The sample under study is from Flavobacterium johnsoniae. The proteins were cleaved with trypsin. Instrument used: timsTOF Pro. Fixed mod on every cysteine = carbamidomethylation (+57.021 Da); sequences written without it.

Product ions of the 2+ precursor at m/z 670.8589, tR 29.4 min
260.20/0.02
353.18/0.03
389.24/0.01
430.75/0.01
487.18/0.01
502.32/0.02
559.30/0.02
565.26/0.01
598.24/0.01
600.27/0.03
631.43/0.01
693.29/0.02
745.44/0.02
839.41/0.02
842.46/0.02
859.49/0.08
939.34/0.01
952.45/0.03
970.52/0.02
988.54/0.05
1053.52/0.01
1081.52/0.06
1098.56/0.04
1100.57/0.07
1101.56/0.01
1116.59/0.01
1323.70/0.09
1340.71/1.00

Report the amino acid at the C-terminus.
Lysine [K].

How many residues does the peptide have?
The peptide has 11 residues.

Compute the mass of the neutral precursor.
By the relation M = (m/z − 1.00728) × 2, M is 1339.703 Da.

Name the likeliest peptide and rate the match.
(-17.03)-QIQENDKLELK
Match probability: 0.99

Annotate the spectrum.
precursor = 1340.71, y7 = 859.49, b9 = 1081.52, y8 = 988.54, y9-H2O = 1098.56, b3 = 353.18, y2 = 260.20, b6-H2O = 693.29, y6 = 745.44, y7-NH3 = 842.46, y8-H2O = 970.52, y4 = 502.32, y3 = 389.24, a9 = 1053.52, y9 = 1116.59, int(QEND) = 487.18

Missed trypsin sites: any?
1, C-terminal to K7.